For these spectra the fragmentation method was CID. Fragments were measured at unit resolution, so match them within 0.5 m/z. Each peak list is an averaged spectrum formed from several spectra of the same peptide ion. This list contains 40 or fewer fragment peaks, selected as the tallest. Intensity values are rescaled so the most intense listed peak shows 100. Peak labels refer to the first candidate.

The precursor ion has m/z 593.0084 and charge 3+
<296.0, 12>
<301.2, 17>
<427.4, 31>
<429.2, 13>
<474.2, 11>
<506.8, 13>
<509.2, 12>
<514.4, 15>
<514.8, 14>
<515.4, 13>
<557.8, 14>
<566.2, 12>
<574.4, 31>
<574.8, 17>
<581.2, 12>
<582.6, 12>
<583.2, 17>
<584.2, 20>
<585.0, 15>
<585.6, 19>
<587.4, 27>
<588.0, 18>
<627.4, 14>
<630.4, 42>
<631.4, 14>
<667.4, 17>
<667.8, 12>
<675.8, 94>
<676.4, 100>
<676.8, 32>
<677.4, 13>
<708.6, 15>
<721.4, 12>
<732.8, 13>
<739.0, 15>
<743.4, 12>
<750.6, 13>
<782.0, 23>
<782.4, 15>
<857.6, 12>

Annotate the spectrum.
301.2 y3 +GPK | 630.4 y6 +DLT | 743.4 y7 +L | 857.6 y8 +N | 429.2 y8 2+ | 514.4 y10 2+ +LG | 627.4 y12 2+ +PE | 675.8 y13 2+ +P | 732.8 y14 2+ +L | 782.0 y15 2+ +V | 427.4 b4 | 750.6 b7 +PPE | 574.4 b11 2+ | 739.0 b14 2+ +DLT | 587.4 precursor-H2O 3+ | 631.4 y6 isotope

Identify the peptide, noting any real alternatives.
LTVLPPELGNLDLTGPK
Estimated probability: 99%
Other candidates: none

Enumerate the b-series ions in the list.
b4, b7, b11 and b14.

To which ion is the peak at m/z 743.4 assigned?
m/z 743.4 corresponds to y7, i.e. the last 7 residues (LDLTGPK), charge 1+.

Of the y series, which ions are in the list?
y3, y6, y7, y8, y10, y12, y13, y14 and y15.